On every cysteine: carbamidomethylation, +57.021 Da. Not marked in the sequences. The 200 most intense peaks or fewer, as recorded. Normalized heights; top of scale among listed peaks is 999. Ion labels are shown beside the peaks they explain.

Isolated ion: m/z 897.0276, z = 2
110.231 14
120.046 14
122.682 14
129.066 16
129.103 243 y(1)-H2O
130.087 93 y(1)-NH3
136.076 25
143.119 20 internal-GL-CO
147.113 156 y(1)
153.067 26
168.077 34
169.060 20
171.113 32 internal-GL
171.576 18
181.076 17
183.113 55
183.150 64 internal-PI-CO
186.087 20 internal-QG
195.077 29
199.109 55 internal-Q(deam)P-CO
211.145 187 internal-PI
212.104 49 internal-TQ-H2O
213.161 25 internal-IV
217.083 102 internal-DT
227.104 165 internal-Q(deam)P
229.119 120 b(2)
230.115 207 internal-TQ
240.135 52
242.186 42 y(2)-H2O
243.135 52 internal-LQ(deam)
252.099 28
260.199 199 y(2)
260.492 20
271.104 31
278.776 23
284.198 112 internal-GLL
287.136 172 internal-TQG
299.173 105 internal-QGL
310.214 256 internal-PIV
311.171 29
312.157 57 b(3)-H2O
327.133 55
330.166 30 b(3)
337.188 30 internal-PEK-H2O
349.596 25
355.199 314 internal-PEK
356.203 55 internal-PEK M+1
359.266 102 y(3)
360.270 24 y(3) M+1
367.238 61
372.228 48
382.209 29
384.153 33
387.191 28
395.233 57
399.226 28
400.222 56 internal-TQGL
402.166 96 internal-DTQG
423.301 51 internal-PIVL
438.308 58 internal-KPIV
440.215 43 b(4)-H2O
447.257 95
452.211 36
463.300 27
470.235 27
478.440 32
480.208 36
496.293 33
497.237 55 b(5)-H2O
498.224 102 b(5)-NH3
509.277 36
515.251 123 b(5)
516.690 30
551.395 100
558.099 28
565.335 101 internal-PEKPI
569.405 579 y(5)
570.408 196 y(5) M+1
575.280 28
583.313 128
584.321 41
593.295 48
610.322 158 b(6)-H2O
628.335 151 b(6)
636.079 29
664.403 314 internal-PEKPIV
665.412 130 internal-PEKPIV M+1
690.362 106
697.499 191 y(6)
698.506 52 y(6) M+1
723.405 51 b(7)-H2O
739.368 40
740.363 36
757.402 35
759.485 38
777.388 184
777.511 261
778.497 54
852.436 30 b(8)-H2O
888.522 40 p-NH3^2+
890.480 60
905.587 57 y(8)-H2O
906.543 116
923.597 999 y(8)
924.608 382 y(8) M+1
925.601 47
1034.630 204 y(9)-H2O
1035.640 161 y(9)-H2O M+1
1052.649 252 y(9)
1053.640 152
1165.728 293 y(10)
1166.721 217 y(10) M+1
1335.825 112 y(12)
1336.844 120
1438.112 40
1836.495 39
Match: LDTQGLLQ(deam)PEKPIVLK (secure, 99%)
Mods: deamidation on Q8 | Formula: C82H141N19O25 | Precursor error: +3.4 ppm | Matched intensity: 74% | Bond coverage: 12 of 15 | Protein match: Cytochrome P450 3A5 (CYP3A5, P20815) | Location: 476-491 | Precursor neutral mass: 1792.041 Da | Stretches of unproven order: L1-D2, P9-E10, P12-I13

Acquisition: The specimen is from Homo sapiens. Enzyme used for proteolysis: trypsin. MS2 fragmentation method: HCD.